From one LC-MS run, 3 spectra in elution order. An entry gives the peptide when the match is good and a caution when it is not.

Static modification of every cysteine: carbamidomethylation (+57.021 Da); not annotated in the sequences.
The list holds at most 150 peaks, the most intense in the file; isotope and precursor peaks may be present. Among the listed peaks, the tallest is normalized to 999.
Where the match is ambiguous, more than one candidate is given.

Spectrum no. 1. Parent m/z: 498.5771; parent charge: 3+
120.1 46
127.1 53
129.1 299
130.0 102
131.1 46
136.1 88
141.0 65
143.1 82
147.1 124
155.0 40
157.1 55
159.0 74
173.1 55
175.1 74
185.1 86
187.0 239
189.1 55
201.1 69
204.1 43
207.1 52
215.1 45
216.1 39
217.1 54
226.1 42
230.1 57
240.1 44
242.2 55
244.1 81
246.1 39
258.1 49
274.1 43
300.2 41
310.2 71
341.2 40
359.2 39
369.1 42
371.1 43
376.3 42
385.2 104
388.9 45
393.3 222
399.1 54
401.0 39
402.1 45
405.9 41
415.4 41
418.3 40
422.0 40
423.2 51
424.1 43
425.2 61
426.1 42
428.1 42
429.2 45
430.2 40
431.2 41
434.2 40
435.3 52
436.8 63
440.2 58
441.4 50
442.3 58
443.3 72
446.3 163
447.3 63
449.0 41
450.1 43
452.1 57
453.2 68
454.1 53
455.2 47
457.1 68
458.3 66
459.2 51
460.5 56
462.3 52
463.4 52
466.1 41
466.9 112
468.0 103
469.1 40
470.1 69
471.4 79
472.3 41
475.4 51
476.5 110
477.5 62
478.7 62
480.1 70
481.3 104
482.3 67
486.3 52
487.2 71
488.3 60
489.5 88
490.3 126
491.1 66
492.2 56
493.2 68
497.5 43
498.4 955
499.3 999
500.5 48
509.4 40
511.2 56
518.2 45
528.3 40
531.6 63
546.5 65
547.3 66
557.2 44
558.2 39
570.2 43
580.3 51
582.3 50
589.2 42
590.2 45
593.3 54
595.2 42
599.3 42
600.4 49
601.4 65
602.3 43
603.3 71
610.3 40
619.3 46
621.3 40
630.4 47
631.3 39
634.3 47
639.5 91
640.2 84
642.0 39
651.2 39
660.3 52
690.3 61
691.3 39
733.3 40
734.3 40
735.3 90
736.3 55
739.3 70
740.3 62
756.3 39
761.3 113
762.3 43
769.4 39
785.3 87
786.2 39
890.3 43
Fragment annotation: y1 +K at 147.1, y2 +P at 244.1, y7 at 690.3, y8 +A at 761.3, y10^2+ +AE at 481.3, b2 +DV at 215.1, b4 +TD at 431.2, y1-H2O at 129.1, a2 at 187.0, b8-H2O^2+ or y12^3+ at 393.3, y8 isotope at 762.3
Matches: {"DVTDTAEASGSSKPK with an M+1 precursor": "secure, 99%"}
Modified residues: none | Formula: C60H101N17O27 | Explained intensity: 12% | Taxon: Exaiptasia diaphana

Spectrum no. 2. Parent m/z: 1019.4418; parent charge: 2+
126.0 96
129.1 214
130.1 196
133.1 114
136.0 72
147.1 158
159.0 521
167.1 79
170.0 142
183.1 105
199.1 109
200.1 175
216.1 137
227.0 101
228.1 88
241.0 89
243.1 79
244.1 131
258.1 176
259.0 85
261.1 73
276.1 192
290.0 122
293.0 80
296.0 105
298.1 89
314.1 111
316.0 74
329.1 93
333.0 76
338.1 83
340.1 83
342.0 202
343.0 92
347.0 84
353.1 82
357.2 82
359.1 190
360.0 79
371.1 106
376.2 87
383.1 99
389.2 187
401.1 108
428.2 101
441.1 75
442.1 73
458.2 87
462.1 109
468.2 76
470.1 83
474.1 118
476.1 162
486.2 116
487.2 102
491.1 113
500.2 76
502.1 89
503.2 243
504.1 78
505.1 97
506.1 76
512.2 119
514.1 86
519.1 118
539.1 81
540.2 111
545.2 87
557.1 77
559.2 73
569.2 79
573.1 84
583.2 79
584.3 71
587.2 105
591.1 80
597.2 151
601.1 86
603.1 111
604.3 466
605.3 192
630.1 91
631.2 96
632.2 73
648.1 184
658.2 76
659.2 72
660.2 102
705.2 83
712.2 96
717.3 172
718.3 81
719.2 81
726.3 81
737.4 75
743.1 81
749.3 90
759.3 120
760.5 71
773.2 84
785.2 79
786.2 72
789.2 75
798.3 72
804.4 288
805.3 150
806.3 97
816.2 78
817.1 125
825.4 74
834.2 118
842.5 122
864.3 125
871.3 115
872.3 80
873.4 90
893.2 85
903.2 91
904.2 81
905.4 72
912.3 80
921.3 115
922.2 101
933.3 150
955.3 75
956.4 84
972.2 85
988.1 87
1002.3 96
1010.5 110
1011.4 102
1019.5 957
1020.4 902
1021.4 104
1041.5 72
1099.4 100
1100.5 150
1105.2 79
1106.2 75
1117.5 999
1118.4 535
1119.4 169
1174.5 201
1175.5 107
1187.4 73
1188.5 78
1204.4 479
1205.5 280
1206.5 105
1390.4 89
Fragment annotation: none
Matches: no confident match

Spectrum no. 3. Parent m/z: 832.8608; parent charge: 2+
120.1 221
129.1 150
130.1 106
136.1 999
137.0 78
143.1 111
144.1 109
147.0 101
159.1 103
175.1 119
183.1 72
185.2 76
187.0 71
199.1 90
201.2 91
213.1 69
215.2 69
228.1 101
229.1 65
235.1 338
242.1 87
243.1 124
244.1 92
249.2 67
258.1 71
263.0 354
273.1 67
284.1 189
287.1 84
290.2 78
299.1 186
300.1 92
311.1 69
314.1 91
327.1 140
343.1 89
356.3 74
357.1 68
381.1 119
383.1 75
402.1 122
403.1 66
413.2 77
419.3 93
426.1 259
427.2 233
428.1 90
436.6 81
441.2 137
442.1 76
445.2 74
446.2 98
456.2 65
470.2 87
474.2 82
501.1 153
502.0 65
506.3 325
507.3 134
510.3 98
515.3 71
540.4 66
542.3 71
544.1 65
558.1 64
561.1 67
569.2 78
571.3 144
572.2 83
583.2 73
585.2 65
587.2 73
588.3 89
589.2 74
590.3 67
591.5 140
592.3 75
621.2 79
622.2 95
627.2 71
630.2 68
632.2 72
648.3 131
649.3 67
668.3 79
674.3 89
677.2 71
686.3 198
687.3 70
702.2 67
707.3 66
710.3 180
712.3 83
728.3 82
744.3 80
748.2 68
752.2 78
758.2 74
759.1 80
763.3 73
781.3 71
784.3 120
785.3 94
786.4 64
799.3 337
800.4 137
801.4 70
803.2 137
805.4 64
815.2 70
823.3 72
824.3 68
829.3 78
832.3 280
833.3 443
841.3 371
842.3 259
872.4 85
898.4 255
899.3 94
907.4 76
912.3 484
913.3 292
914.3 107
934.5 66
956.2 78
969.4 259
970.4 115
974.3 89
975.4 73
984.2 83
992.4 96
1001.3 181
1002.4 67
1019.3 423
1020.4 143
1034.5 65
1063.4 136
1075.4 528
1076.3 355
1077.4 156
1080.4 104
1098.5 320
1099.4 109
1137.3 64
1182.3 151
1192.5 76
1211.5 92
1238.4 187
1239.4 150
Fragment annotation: y1 +R at 175.1, y3 +PF at 419.3, y4 +S at 506.3, y5 +D at 621.2, y6 +Y at 784.3, y7 +G at 841.3, y8 +A at 912.3, y9 +Y at 1075.4, y10 +Y at 1238.4, b2 +DF at 263.0, b3 +Y at 426.1, b5 +YY at 752.2, y3-NH3 at 402.1, a2 at 235.1, a4 at 561.1, imm F at 120.1, imm Y at 136.1, y4 isotope at 507.3, y7 isotope at 842.3, y8 isotope at 913.3, y9 isotope at 1076.3, y10 isotope at 1239.4
Matches: {"DFYYYAGYDSPFR with an M+1 precursor": "secure, 99%"}
Modified residues: none | Formula: C81H98N16O23 | Explained intensity: 31% | Taxon: Exaiptasia diaphana

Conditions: Organism of origin: Exaiptasia diaphana. The digesting enzyme was trypsin. The instrument in this experiment was Orbitrap Fusion Lumos; ions were fragmented by HCD. Fragment m/z values are accurate only to about 0.5.